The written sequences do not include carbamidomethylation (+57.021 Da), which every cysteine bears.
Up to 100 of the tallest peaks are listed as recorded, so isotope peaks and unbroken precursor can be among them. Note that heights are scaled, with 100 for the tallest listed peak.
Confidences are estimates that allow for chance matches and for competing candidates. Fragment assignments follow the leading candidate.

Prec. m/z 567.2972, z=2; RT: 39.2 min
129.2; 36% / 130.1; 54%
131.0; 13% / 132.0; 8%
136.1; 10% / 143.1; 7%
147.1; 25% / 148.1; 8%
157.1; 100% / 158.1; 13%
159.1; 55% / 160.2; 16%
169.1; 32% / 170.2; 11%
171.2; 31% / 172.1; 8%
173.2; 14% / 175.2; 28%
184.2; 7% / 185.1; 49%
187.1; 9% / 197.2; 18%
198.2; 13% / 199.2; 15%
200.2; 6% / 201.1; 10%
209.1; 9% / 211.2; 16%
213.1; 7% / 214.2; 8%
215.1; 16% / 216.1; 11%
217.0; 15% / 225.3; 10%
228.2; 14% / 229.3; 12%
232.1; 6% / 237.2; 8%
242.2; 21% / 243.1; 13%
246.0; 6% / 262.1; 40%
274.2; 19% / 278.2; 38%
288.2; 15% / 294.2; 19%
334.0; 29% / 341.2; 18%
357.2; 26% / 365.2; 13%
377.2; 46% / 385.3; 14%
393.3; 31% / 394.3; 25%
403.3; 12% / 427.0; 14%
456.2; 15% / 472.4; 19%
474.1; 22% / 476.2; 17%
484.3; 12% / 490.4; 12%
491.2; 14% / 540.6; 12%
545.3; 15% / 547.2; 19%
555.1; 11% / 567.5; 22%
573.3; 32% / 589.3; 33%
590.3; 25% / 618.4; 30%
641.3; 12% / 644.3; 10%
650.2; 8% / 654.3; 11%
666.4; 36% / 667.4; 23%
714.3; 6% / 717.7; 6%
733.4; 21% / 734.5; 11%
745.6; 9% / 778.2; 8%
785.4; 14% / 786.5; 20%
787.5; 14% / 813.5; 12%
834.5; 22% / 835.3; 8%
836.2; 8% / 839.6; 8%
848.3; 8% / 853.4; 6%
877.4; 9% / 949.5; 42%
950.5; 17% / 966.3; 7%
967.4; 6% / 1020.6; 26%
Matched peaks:
ion	m/z
y1 +K	147.1
y2 +M	278.2
y3 +V	377.2
y4 +V	476.2
y5^2 +A	274.2
y6 +A	618.4
y7 +D	733.4
y8 +T	834.5
y9 +D	949.5
y10 +A	1020.6
b2 +LA	185.1
y1-H2O	129.2
y1-NH3	130.1
a2	157.1
y7 M+1	734.5
y8 M+1	835.3
y9 M+1	950.5
Match: LADTDAAVVMK (prob. 99%)
Modified residues: none | Mass error: +0.0 ppm | Share of listed intensity explained: 31% | Cleavages seen: 10 of 10 | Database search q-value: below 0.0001 | Protein: Cobalamin biosynthesis protein cobIJ (MSMEG_3873, A0QZ26) | Measured neutral mass: 1132.580 Da | Order not fixed by the main ion series: none

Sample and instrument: Organism(s): Mycolicibacterium smegmatis. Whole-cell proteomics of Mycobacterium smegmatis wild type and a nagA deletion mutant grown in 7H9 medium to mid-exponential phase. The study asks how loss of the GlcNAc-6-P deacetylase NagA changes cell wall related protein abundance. Experimental condition: material: whole cells; medium: Middlebrook 7H9; time: mid-exponential phase (OD600 0.8); genotype: wild type. The protein sample was treated with trypsin for digestion. Acquisition instrument: Orbitrap Fusion. Fragment m/z values are accurate only to about 0.5.